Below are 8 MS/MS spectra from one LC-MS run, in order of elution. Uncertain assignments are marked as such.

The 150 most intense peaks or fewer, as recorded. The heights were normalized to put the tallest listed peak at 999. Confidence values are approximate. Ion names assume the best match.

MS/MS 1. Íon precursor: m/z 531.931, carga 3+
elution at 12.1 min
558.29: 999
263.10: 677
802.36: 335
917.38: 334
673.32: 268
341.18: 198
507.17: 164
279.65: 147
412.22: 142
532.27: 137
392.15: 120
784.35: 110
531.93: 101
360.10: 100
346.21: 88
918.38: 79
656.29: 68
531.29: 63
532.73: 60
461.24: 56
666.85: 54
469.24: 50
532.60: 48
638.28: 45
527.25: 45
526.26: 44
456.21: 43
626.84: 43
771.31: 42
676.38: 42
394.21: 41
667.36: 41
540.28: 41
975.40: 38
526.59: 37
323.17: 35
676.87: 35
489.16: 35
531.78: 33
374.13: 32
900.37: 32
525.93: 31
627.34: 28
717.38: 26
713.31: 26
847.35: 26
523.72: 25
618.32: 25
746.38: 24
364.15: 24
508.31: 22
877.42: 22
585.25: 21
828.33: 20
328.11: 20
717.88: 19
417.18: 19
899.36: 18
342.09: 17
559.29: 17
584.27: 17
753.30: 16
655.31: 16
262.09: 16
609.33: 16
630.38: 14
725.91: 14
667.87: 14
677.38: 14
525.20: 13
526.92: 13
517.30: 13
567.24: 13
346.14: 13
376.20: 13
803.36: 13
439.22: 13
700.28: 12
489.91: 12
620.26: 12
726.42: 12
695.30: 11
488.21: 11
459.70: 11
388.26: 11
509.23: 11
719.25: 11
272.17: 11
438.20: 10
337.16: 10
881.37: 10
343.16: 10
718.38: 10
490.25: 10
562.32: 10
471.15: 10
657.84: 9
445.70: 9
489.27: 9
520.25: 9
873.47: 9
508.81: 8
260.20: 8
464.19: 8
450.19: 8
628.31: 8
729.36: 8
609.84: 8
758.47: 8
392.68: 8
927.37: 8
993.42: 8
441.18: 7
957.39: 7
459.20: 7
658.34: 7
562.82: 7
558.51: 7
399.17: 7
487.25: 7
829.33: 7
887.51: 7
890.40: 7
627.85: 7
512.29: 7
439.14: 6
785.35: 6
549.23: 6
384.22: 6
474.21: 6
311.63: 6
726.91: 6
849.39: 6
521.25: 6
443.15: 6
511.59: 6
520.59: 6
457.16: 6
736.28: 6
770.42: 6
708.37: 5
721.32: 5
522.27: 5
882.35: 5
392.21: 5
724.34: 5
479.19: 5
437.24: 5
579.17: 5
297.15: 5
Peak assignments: y2 (260.20) | y4 (388.26) | y5 (517.30) | y6 (630.38) | y7 (758.47) | y9++ (508.31) | y12++ (666.85) | y13++ (717.38) | b2 (262.09) | b5 (579.17) | b13++ (724.34) | y12-H2O++ (657.84) | y13-H2O++ (708.37) | precursor-H2O+++ (525.93) | precursor-NH3+++ (526.26) | precursor+++ (531.93) | y9++ isotope (508.81) | precursor+++ isotope (532.27) | precursor+++ 2nd isotope (532.60) | y12-H2O++ isotope (658.34) | y12++ isotope (667.36) | y13++ isotope (717.88) | y13++ 2nd isotope (718.38)
Best hit: C[Carbamidomethyl]TDSDKEKIEGAIK, highly likely, 90%
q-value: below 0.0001; Precursor neutral mass: 1592.771 Da
Probably co-isolated: FDEDPDKAGA, charge 2, m/z 532.73; its peaks: b2 (263.10) | y4 (346.21) | b3 (392.15) | y5 (461.24) | b4 (507.17) | y6 (558.29) | y7 (673.32) | b6 (719.25) | y8 (802.36) | b7 (847.35) | y9 (917.38) | b8 (918.38) | b9 (975.40)

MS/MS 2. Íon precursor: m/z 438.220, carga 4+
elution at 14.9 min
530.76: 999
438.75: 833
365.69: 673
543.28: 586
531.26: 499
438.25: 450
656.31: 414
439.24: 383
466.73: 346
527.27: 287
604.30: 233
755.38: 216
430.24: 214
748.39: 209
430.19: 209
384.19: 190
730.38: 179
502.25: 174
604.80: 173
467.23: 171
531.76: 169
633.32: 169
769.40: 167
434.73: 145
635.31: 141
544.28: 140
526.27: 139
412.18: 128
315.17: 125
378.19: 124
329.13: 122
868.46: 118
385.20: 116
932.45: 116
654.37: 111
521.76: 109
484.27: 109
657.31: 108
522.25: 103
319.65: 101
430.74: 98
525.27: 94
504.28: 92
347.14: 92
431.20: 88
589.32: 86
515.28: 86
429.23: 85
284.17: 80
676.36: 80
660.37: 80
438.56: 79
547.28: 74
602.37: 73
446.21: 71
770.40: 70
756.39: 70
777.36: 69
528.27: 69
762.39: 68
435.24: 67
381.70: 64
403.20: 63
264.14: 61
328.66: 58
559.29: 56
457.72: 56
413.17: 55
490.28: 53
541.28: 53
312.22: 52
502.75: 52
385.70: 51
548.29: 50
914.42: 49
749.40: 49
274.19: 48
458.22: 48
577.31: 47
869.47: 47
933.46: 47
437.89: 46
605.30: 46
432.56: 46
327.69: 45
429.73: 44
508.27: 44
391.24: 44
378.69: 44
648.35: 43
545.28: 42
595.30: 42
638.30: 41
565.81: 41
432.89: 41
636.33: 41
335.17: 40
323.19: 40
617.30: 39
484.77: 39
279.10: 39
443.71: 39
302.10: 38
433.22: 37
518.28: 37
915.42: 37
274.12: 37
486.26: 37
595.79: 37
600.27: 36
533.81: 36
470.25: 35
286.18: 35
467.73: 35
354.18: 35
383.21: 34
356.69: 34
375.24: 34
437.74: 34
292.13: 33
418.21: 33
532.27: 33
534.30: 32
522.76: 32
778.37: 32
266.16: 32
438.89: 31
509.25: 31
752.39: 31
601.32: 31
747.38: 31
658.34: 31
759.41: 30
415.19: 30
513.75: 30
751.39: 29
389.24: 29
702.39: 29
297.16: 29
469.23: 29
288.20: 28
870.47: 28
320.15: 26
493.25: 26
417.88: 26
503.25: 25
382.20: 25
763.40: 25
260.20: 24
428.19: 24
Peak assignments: y2 (284.17) | y4 (526.27) | y5 (654.37) | y5++ (327.69) | y6 (769.40) | y6++ (385.20) | y7++ (466.73) | y8++ (502.25) | y8+++ (335.17) | y9++ (530.76) | y9+++ (354.18) | y10++ (604.30) | y10+++ (403.20) | b3 (315.17) | b4 (430.19) | b5 (543.28) | y2-H2O (266.16) | y6-H2O (751.39) | y7-H2O++ (457.72) | y8-H2O++ (493.25) | y9-H2O++ (521.76) | y10-H2O++ (595.30) | y10-NH3++ (595.79) | b3-H2O (297.16) | b4-H2O (412.18) | b4-NH3 (413.17) | b5-H2O (525.27) | a5 (515.28) | YD internal (279.10) | GAY internal (292.13) | ADD internal (302.10) | y6++ isotope (385.70) | b4 isotope (431.20) | y7-H2O++ isotope (458.22) | y7++ isotope (467.23) | y7++ 2nd isotope (467.73) | y8++ isotope (502.75) | y8++ 2nd isotope (503.25) | y9-H2O++ isotope (522.25) | y9-H2O++ 2nd isotope (522.76) | y9++ isotope (531.26) | y9++ 2nd isotope (531.76) | y9++ 3rd isotope (532.27) | b5 isotope (544.28) | b5 2nd isotope (545.28) | y10++ isotope (604.80) | y10++ 2nd isotope (605.30) | y6 isotope (770.40)
Best hit: KADDLFGAYDKNQHK, almost certain, 99%
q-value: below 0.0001; Precursor neutral mass: 1748.851 Da
Probably co-isolated: C[Carbamidomethyl]SVVLVEGSHAR, charge 3, m/z 438.56; its peaks: b3 (347.14) | y3 (383.21) | b4 (446.21) | y4 (470.25) | y5 (527.27) | b5 (559.29) | y6 (656.31) | y7 (755.38) | y8 (868.46)

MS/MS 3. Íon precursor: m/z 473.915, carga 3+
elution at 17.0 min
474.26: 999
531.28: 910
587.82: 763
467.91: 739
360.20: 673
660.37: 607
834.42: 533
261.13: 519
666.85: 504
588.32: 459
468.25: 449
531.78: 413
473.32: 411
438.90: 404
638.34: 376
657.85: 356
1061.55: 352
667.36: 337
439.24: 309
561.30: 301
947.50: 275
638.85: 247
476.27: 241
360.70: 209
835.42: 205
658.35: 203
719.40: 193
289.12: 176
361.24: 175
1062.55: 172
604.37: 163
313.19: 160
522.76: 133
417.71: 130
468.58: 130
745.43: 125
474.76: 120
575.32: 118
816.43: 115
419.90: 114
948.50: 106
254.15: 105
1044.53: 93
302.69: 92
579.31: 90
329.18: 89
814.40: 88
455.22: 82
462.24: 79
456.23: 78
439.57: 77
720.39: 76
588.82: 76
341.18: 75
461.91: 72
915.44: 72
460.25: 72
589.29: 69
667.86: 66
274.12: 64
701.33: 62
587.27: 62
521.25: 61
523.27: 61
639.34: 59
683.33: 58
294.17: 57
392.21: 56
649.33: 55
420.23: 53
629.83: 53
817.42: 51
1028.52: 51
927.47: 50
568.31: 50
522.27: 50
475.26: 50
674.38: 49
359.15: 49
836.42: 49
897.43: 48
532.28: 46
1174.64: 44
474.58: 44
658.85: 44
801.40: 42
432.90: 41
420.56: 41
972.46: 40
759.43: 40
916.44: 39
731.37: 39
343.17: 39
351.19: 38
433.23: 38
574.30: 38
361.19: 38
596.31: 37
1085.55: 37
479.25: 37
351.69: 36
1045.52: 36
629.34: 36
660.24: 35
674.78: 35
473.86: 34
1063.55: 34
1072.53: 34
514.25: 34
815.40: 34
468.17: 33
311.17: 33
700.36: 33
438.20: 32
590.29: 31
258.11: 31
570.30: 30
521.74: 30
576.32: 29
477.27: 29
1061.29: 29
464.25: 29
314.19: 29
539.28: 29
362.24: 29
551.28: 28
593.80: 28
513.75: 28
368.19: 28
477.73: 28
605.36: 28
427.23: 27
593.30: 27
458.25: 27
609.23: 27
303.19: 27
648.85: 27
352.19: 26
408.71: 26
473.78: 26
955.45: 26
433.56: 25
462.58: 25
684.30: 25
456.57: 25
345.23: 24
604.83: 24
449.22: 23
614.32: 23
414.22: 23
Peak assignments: y3 (361.24) | y4 (476.27) | y5 (604.37) | y5++ (302.69) | y6 (719.40) | y6++ (360.20) | y7 (834.42) | y7++ (417.71) | y8 (947.50) | y9 (1061.55) | y9++ (531.28) | y10 (1174.64) | y10++ (587.82) | y10+++ (392.21) | y11++ (638.34) | y12++ (666.85) | y4-H2O (458.25) | y5-NH3++ (294.17) | y6-H2O++ (351.19) | y6-NH3++ (351.69) | y7-H2O++ (408.71) | y9-NH3 (1044.53) | y9-H2O++ (522.27) | y9-NH3++ (522.76) | y10-NH3++ (579.31) | y11-H2O++ (629.34) | y11-NH3++ (629.83) | y12-H2O++ (657.85) | b4-H2O (341.18) | b5-H2O (455.22) | b6-H2O (568.31) | b7-H2O (683.33) | b10-H2O++ (521.25) | b10-NH3++ (521.74) | precursor-H2O+++ (467.91) | TLN-H2O internal (311.17) | TLN internal (329.18) | DDK internal (359.15) | y5++ isotope (303.19) | y6-NH3++ isotope (352.19) | y6++ isotope (360.70) | y3 isotope (362.24) | precursor-H2O+++ isotope (468.25) | precursor-H2O+++ 2nd isotope (468.58) | y4 isotope (477.27) | y9-NH3++ isotope (523.27) | y9++ isotope (531.78) | y9++ 2nd isotope (532.28) | y10++ isotope (588.32) | y10++ 2nd isotope (588.82) | y11++ isotope (638.85) | y12-H2O++ isotope (658.35) | y12-H2O++ 2nd isotope (658.85) | y12++ isotope (667.36) | y12++ 2nd isotope (667.86) | y6 isotope (720.39) | y7 isotope (835.42) | y7 2nd isotope (836.42) | y8 isotope (948.50) | y9 isotope (1062.55) | y9 2nd isotope (1063.55)
Best hit: SGTLNLDDKDITK, almost certain, 99%
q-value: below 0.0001; Precursor neutral mass: 1418.723 Da

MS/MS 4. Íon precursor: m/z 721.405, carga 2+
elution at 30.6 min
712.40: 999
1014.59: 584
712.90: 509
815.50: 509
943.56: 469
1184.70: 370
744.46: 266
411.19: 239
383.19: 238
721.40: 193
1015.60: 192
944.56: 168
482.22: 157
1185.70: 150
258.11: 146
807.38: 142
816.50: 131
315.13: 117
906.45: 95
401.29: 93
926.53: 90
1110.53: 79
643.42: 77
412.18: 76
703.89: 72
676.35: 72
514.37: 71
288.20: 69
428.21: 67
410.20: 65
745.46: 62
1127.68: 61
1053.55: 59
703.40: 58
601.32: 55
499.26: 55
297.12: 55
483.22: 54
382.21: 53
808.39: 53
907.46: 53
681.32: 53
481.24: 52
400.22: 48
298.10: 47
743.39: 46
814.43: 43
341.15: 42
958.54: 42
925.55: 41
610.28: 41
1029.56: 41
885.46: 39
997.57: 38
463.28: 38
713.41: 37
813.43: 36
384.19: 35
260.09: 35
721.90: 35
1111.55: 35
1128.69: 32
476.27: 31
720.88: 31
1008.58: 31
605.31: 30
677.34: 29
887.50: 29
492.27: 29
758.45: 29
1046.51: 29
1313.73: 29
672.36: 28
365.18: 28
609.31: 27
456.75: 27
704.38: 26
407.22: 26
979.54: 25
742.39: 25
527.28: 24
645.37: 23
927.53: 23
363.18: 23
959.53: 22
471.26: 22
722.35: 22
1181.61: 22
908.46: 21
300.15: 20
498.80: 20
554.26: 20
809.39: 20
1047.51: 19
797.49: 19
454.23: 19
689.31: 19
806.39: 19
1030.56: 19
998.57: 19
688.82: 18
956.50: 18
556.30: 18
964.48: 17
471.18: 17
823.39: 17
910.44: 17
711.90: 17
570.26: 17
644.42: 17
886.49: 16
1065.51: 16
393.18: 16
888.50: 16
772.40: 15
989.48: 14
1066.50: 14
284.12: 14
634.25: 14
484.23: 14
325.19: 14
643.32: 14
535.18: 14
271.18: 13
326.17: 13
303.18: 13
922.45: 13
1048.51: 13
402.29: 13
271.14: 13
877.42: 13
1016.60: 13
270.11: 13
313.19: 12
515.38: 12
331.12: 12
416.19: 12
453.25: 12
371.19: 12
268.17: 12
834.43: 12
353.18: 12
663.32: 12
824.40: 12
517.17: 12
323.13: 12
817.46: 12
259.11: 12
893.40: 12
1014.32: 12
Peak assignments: y2 (288.20) | y3 (401.29) | y4 (514.37) | y6 (744.46) | y7 (815.50) | y8 (943.56) | y9 (1014.59) | y10 (1127.68) | y11 (1184.70) | y12 (1313.73) | b2 (258.11) | b3 (315.13) | b4 (428.21) | b5 (499.26) | y2-NH3 (271.18) | y7-H2O (797.49) | y8-H2O (925.55) | y8-NH3 (926.53) | y9-NH3 (997.57) | y9-H2O++ (498.80) | b3-H2O (297.12) | b3-NH3 (298.10) | b4-H2O (410.20) | b4-NH3 (411.19) | b5-H2O (481.24) | b5-NH3 (482.22) | b6-H2O (609.31) | b6-NH3 (610.28) | b7-NH3 (681.32) | a4 (400.22) | a5 (471.26) | precursor-H2O++ (712.40) | AQA internal (271.14) | EGL internal (300.15) | LAQ internal (313.19) | EGLA internal (371.19) | b2 isotope (259.11) | y3 isotope (402.29) | y4 isotope (515.38) | precursor-H2O++ isotope (712.90) | y6 isotope (745.46) | y7 isotope (816.50) | y8-NH3 isotope (927.53) | y8 isotope (944.56) | y9-NH3 isotope (998.57) | y9 isotope (1015.60) | y9 2nd isotope (1016.60) | y11 isotope (1185.70)
Best hit: QEGLAQATEIILR, almost certain, 99%
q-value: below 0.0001; Precursor neutral mass: 1440.795 Da
Probably co-isolated: GSDAGM[Oxidation]VMAELMGR, charge 2, m/z 720.82; its peaks: b3 (260.09) | b4 (331.12) | y3 (363.18) | y4 (476.27) | b6 (535.18) | y5 (605.31) | b7 (634.25) | y6 (676.35) | y7 (807.38) | y8 (906.45)

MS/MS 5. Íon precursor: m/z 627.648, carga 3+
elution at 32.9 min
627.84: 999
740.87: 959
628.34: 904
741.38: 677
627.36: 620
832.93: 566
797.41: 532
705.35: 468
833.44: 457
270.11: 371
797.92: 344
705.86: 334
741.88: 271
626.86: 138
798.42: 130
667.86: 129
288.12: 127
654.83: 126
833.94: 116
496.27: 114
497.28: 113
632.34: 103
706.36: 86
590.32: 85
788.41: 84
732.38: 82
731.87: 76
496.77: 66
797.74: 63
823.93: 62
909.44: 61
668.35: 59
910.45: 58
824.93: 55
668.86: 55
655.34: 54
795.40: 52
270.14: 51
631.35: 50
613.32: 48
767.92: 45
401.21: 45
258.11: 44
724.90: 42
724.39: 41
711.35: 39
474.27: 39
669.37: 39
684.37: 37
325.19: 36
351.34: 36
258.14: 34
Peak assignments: y10++ (590.32) | y11++ (654.83) | y12++ (705.35) | y13++ (740.87) | y14++ (797.41) | y15++ (832.93) | b3 (288.12) | b4 (401.21) | y13-H2O++ (731.87) | y14-H2O++ (788.41) | y15-H2O++ (823.93) | b3-H2O (270.11) | y11++ isotope (655.34) | y12++ isotope (705.86) | y12++ 2nd isotope (706.36) | y13++ isotope (741.38) | y13++ 2nd isotope (741.88) | y14++ isotope (797.92) | y14++ 2nd isotope (798.42) | y15++ isotope (833.44) | y15++ 2nd isotope (833.94)
Best hit: DTALATEADRLFTEATR, highly likely, 90%
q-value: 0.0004; Precursor neutral mass: 1879.922 Da

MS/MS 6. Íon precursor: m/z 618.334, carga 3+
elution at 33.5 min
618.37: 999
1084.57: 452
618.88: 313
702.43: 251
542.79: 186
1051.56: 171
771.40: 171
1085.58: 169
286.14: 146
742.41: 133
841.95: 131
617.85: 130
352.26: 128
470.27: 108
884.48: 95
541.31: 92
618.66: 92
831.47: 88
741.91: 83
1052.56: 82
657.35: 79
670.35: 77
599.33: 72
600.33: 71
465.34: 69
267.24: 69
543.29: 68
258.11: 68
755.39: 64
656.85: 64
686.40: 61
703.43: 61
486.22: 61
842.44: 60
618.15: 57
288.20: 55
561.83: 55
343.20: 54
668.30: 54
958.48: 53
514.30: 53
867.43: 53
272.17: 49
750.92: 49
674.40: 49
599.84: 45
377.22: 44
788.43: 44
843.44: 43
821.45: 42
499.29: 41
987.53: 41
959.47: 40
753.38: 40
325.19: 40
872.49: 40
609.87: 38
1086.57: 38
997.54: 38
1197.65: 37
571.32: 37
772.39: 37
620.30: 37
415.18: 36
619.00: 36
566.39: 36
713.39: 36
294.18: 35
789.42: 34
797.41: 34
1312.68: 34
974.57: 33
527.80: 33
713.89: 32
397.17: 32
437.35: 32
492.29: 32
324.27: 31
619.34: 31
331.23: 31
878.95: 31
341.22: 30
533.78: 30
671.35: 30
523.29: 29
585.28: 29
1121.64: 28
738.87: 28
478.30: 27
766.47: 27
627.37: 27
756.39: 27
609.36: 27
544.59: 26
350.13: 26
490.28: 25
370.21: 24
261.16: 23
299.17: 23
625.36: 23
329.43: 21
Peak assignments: y3 (331.23) | y4 (478.30) | y6 (686.40) | y8 (872.49) | y9 (987.53) | y10 (1084.57) | y10++ (542.79) | y11 (1197.65) | y11++ (599.33) | y12 (1312.68) | y12++ (656.85) | y13++ (713.39) | y14++ (741.91) | y16++ (841.95) | b6 (541.31) | y10-H2O++ (533.78) | y15-H2O++ (797.41) | b6-H2O (523.29) | AEG internal (258.11) | GLD internal (286.14) | EGLD internal (415.18) | y10++ isotope (543.29) | y12++ isotope (657.35) | y13++ isotope (713.89) | y14++ isotope (742.41) | y16++ isotope (842.44) | y10 isotope (1085.58)
Best hit: AVAEGLDLPDSVAHFIAK, almost certain, 99%
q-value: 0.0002; Precursor neutral mass: 1851.980 Da
Probably co-isolated: ALGYEPLGFLR, charge 2, m/z 618.34; its peaks: y2 (288.20) | y4 (492.29) | y6 (702.43) | y7 (831.47) | y9 (1051.56)

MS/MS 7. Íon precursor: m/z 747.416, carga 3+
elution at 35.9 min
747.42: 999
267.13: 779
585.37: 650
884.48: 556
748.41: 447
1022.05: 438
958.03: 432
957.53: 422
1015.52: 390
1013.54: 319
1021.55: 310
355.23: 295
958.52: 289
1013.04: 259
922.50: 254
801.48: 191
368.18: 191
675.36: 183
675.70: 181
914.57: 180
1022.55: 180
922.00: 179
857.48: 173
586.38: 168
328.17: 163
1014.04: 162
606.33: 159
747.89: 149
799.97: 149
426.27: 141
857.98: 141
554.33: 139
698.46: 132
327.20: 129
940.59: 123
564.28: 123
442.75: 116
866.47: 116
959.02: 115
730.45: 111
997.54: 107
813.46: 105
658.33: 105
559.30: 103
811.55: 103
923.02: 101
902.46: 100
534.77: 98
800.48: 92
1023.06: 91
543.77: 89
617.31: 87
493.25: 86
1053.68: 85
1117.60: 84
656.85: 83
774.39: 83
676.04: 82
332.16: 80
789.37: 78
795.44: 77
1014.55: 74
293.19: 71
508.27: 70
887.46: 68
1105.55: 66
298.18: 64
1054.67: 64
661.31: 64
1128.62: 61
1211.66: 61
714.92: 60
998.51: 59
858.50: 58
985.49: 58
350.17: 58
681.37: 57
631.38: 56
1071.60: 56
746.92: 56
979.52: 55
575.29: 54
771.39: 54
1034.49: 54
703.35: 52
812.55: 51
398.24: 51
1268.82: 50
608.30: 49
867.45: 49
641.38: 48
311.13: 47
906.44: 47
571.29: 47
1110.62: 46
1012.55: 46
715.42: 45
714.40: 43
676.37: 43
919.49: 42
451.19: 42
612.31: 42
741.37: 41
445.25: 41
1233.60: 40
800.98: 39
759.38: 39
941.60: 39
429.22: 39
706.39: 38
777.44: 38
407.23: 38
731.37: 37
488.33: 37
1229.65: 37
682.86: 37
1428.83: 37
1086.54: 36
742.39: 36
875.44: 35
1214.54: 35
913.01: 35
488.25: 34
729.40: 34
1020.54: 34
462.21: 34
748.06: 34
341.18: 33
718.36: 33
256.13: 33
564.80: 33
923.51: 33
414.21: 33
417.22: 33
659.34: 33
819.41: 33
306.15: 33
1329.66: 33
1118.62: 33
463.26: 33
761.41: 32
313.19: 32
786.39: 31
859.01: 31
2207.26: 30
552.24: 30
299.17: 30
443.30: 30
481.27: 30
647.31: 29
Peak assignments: y4 (488.33) | y5 (585.37) | y5++ (293.19) | y6 (698.46) | y7 (811.55) | y8 (940.59) | y9 (1053.68) | y11 (1268.82) | y12 (1428.83) | y12++ (714.92) | y14++ (799.97) | y15++ (857.48) | y16++ (922.00) | y17++ (957.53) | y18++ (1021.55) | y18+++ (681.37) | y19+++ (714.40) | b3 (327.20) | b4 (398.24) | y12-NH3++ (706.39) | y16-H2O++ (913.01) | y18-H2O++ (1012.55) | y18-NH3++ (1013.04) | precursor+++ (747.42) | VQA internal (299.17) | y5 isotope (586.38) | y12++ isotope (715.42) | y7 isotope (812.55) | y15++ isotope (857.98) | y16++ isotope (922.50) | y8 isotope (941.60) | y17++ isotope (958.03) | y18-NH3++ isotope (1013.54) | y18-NH3++ 2nd isotope (1014.04) | y18-NH3++ 3rd isotope (1014.55) | y18++ isotope (1022.05)
Best hit: VVQAEDGLC[Carbamidomethyl]SKLELLPLLSR, almost certain, 99%
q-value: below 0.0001; Precursor neutral mass: 2239.226 Da

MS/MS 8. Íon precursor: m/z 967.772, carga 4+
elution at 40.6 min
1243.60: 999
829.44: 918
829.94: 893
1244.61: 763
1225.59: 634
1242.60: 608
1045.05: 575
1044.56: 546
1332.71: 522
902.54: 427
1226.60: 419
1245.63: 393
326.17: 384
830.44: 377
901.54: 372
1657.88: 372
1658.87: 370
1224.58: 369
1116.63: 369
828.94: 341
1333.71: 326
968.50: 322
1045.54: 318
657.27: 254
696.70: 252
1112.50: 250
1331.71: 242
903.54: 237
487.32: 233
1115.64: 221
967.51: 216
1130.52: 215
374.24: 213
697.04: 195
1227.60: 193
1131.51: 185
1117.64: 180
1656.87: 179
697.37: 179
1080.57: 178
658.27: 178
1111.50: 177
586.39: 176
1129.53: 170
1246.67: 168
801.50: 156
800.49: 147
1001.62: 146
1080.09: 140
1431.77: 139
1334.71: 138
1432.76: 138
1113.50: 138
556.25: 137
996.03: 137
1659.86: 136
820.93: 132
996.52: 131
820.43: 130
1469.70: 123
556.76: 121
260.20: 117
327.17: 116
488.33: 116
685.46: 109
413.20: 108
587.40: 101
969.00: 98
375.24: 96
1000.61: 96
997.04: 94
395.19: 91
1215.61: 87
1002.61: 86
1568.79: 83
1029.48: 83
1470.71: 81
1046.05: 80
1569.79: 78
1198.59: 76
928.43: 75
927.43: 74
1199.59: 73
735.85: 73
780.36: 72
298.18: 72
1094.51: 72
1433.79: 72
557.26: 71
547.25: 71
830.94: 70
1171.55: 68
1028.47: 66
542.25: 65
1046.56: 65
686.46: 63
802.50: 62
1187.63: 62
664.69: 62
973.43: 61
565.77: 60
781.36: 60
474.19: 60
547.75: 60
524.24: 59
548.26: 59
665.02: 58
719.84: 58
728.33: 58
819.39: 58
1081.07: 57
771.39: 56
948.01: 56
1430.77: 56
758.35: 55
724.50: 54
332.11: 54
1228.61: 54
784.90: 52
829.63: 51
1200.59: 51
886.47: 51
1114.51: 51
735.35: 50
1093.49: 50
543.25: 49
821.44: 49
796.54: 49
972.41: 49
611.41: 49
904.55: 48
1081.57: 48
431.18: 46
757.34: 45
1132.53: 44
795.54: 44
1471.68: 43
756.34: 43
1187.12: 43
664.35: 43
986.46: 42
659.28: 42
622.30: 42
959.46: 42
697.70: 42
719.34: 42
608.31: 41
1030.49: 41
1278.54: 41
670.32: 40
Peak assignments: y11 (1246.67) | y18++ (996.03) | y18+++ (664.35) | y19++ (1044.56) | y19+++ (696.70) | y20++ (1080.09) | y22++ (1187.12) | b6 (611.41) | b7 (724.50) | b8 (795.54) | b27-NH3++ (1431.77) | y19+++ isotope (697.04) | y19+++ 2nd isotope (697.37) | y19+++ 3rd isotope (697.70) | y22++ isotope (1187.63)
Best hit: LVLATLLALDNPNFDVAPPPEPQVPEKTDTGVLVER, about even, 60%
Precursor neutral mass: 3867.059 Da
Probably co-isolated: IEGVDHEFTTIPEVSEDVTDVVLNLK, charge 3, m/z 966.83; its peaks: y2 (260.20) | y3 (374.24) | y4 (487.32) | y5 (586.39) | y6 (685.46) | y7 (800.49) | y8 (901.54) | y9 (1000.61) | b9 (1028.47) | y10 (1115.64) | b11 (1242.60) | y12 (1331.71) | y13 (1430.77) | y15 (1656.87)

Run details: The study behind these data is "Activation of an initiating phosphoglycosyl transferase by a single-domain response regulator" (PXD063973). The sample was taken from Myxococcus xanthus DK 1622. The study asks how the phosphorylated single-domain response regulator EpsW activates exopolysaccharide biosynthesis in Myxococcus xanthus. It compares whole-cell proteomes of an epsW deletion mutant and wild type, and uses MiniTurbo proximity labelling (mTurbo-EpsW versus an sfGFP-mTurbo control) in wild type, difE and difD difG mutant backgrounds to find EpsW interaction partners. Sample conditions: strain: DK1622 background; material: cells. Protease: trypsin. Note that the data were acquired on Orbitrap Exploris 480 with HCD fragmentation.